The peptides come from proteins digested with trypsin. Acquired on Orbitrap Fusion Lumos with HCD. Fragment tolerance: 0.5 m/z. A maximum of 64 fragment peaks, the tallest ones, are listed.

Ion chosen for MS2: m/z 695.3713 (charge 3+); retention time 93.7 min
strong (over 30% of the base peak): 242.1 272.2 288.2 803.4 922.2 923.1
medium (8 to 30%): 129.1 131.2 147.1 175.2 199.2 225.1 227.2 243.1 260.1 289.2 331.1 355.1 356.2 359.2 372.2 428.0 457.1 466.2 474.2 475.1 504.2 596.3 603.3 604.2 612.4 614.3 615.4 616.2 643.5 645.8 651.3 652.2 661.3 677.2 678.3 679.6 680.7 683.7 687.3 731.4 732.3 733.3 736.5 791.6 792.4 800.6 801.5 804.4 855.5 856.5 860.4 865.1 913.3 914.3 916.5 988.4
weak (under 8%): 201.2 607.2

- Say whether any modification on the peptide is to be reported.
  No, none to report.

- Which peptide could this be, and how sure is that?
  LQNEQLEKLQEQVTDLR
Chance of being right: 99%

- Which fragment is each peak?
  175.2 -> y1, 288.2 -> y2, 504.2 -> y4, 603.3 -> y5, 731.4 -> y6, 860.4 -> y7, 736.5 -> y12++, 800.6 -> y13++, 865.1 -> y14++, 922.2 -> y15++, 242.1 -> b2, 356.2 -> b3, 607.2 -> y10-NH3++, 225.1 -> b2-NH3, 596.3 -> b5-NH3